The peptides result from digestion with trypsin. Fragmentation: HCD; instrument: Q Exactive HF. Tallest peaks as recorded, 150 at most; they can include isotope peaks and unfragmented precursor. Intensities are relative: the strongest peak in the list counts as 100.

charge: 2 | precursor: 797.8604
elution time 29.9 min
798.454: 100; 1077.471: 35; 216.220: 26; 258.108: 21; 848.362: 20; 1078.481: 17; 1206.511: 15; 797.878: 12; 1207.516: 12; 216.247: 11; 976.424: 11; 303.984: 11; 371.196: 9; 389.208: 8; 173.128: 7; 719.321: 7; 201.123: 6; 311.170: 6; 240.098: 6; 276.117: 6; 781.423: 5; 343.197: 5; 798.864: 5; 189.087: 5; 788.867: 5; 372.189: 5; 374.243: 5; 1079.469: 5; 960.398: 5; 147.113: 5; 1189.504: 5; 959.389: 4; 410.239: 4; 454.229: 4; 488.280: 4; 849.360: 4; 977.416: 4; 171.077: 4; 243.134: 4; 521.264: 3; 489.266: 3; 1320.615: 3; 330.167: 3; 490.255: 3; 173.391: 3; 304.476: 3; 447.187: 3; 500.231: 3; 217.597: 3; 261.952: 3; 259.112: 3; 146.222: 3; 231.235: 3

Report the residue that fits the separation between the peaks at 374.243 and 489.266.
Gap 115.023: aspartate (D), residue mass 115.027.

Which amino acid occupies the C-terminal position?
K (lysine).

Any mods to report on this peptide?
No reportable modification.

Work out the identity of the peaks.
147.113 -> y1; 374.243 -> y3; 489.266 -> y4; 719.321 -> y6; 848.362 -> y7; 976.424 -> y8; 1077.471 -> y9; 1206.511 -> y10; 189.087 -> b2; 276.117 -> b3; 389.208 -> b4; 959.389 -> y8-17; 171.077 -> b2-18; 258.108 -> b3-18; 371.196 -> b4-18; 500.231 -> b5-18; 173.128 -> int. SL-28; 201.123 -> int. SL; 243.134 -> int. LE; 330.167 -> int. SLE; 259.112 -> b3-18 13C; 849.360 -> y7 13C; 960.398 -> y8-17 13C; 1078.481 -> y9 13C; 1207.516 -> y10 13C

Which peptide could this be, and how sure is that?
STSLETQEDDDNIK
Assignment confidence: 99%
Also possible: none close

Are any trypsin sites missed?
Missed cleavages: none.

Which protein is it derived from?
Elongator complex protein 2 (ELP2, E1BEP7), residues 242 to 255.

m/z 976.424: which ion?
You are looking at y8 at m/z 976.424, which corresponds to the last 8 residues (QEDDDNIK), charge 1+.

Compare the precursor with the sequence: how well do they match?
Compared with the calculated m/z (797.8576), the error amounts to +3.5 ppm.